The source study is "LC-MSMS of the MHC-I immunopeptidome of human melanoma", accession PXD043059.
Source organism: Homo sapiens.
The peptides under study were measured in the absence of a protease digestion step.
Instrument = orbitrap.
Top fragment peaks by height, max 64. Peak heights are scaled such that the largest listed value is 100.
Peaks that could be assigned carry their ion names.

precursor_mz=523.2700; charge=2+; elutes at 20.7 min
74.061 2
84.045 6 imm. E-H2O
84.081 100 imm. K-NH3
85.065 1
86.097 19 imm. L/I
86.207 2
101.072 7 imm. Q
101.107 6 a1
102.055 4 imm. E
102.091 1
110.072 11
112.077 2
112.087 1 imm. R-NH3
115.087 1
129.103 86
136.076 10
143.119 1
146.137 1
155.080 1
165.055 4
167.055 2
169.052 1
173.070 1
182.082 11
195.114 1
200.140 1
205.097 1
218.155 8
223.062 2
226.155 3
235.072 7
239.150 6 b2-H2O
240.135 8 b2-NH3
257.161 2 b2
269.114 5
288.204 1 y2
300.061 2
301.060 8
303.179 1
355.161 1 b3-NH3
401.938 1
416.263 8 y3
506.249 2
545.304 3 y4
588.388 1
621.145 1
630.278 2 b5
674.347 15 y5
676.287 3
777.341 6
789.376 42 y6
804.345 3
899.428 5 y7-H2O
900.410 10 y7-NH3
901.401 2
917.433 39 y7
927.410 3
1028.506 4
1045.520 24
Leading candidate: KQDEEQRL
Chance of being right: 99%
Other possibilities: nothing close
Formula: C42H72N14O17 | Calculated monoisotopic mass: 1044.5200 Da | Bonds covered: 6 of 7 | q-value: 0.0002 | Protein: Calreticulin (CALR, P27797) | Location: 360-367 | Measured neutral mass: 1044.525 Da | Residues the ladder does not order: R7-L8